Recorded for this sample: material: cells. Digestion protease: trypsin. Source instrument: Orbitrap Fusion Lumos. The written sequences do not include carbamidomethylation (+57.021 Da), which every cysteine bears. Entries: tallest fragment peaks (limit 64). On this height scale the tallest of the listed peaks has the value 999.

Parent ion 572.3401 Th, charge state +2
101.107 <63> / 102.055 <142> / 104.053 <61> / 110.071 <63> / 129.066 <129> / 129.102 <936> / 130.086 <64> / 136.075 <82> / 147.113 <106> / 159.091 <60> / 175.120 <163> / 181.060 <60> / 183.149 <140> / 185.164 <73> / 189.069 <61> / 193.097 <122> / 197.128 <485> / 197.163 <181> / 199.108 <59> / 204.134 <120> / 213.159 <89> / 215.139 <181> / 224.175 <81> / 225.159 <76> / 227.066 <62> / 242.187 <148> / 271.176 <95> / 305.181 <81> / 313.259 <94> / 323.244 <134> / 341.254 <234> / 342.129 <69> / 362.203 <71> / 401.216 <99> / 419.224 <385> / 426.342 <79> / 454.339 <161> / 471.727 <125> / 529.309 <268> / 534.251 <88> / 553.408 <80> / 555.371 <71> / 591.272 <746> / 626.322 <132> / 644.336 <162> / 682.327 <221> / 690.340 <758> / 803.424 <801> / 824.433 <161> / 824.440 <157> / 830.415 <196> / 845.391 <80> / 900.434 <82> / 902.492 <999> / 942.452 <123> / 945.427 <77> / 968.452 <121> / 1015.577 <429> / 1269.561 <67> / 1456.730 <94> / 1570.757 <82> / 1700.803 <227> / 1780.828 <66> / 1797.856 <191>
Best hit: KIVEEERLK (very strong)
Calculated monoisotopic mass: 1142.6659 Da
Error: -0.2 ppm
Intensity explained: 36%
Bonds covered: 4 of 8
Observed mass: 1142.666 Da
Order not shown by the fragments: E4-L8
Annotation: 101.11 -> a1; 102.06 -> imm. E; 129.10 -> y1-18; 130.09 -> y1-17; 147.11 -> y1; 224.18 -> b2-18; 225.16 -> b2-17; 242.19 -> b2; 313.26 -> a3; 323.24 -> b3-18; 341.25 -> b3; 803.42 -> y6; 902.49 -> y7; 1015.58 -> y8